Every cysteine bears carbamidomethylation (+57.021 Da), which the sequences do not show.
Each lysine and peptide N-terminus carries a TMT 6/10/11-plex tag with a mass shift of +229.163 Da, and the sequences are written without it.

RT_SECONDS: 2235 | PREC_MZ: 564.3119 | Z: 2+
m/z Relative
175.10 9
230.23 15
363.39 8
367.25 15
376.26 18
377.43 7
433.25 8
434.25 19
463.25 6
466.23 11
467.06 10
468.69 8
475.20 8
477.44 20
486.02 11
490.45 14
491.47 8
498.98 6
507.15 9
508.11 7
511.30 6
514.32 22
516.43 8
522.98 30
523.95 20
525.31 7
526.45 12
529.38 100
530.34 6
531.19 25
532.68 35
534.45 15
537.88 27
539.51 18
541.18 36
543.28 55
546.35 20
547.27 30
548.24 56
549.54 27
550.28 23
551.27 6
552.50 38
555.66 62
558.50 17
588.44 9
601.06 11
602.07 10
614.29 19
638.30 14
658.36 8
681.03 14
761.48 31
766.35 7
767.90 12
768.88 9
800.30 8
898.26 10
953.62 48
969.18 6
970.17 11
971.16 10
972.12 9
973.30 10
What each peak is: 175.10 = y1 +R, 614.29 = y5, 761.48 = y6 +F, 367.25 = b1 +H, 514.32 = b2 +F, 363.39 = b4++ +PN, 953.62 = b6 +ID, 555.66 = precursor-H2O++
Best match: HFPNIDR (75%); something unlisted (25%)
Observed mass: 1126.609 Da

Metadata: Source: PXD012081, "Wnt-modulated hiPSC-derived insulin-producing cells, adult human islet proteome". Source species: Homo sapiens. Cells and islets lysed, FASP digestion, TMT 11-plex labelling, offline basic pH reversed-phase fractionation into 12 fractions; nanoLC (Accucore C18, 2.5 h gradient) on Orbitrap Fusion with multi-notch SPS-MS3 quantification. Recorded for this sample: run type: fraction series; material: hiPSC-derived pancreatic endocrine cells and adult pancreatic islets (mixed in TMT pool); extract: basic pH reversed-phase peptide fraction. The proteins were cleaved with trypsin. Instrument and fragmentation method: Orbitrap Fusion, CID. The fragment scans are low resolution (about ±0.5 m/z).